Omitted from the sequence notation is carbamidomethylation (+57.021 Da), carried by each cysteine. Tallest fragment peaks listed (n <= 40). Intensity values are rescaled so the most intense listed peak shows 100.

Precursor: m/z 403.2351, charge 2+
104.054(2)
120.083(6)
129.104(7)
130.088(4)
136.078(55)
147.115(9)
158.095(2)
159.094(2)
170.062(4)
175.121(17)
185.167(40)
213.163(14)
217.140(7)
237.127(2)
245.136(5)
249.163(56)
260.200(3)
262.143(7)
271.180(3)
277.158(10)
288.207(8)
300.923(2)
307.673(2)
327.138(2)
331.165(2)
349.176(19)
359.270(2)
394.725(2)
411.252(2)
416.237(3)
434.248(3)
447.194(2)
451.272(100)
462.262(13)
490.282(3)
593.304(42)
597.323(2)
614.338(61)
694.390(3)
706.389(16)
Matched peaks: {"147.115": "y(1)", "262.143": "y(2)", "349.176": "y(3)", "462.262": "y(4)", "593.304": "y(5)", "706.389": "y(6)", "213.163": "b(2)", "129.104": "y(1)-H2O", "130.088": "y(1)-NH3", "331.165": "y(3)-H2O", "185.167": "a(2)", "447.194": "MLSD internal", "104.054": "immonium M"}
Proposed peptide: VLMLSDK (very high, 99%)
Molecular formula: C35H64N8O11S | Monoisotopic mass: 804.4415 Da | Mass error: +17.5 ppm | Observed mass: 804.456 Da | Residues whose order the peaks leave open: none

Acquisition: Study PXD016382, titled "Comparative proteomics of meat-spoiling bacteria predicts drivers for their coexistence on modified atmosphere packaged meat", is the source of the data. Sample conditions: material: bacterial cells; medium: meat simulation medium; time: exponential growth phase. The protein sample was treated with trypsin for digestion. MS/MS on Q Exactive HF-X, fragmentation by HCD.